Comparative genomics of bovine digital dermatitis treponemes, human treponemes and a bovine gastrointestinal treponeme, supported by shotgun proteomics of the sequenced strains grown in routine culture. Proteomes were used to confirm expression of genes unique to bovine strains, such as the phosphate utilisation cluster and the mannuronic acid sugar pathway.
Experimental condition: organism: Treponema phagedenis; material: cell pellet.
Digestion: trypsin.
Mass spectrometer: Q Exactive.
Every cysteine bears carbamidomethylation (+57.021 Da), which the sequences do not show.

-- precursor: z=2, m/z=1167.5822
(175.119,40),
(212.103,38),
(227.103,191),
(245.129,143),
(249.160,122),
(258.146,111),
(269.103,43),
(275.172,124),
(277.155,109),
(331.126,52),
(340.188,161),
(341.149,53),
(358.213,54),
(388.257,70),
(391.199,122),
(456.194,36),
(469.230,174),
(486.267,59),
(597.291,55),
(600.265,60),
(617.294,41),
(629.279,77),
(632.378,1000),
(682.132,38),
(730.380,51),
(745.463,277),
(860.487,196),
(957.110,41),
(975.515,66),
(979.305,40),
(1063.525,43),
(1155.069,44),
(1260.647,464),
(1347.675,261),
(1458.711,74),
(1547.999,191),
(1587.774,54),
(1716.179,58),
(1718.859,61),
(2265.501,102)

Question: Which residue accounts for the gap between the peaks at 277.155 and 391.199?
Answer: Here the gap is 114.044, a match for asparagine (N) with its residue mass of 114.043.

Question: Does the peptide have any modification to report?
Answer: Yes. Modification list: deamidation on N13.

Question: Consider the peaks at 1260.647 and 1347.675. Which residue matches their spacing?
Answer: Gap 87.028: serine (S), residue mass 87.032.

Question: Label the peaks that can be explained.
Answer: 275.172 is y_2 | 388.257 is y_3 | 632.378 is y_5 | 745.463 is y_6 | 860.487 is y_7 | 975.515 is y_8 | 1260.647 is y_11 | 1347.675 is y_12 | 277.155 is b_2 | 391.199 is b_3 | 617.294 is b_5 | 730.380 is b_6 | 258.146 is y_2-NH3 | 1458.711 is y_13-NH3 | 600.265 is b_5-NH3 | 249.160 is a_2 | 212.103 is int(NP) | 227.103 is int(PE) | 245.129 is int(PF) | 340.188 is int(PEI) | 358.213 is int(IPF) | 469.230 is int(PEIE) | 597.291 is int(PEIEQ) | 629.279 is int(PTSN[Deamidated]DI)

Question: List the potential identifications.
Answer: YLNPEIEQSPTSN[Deamidated]DIPFIQK, 0.99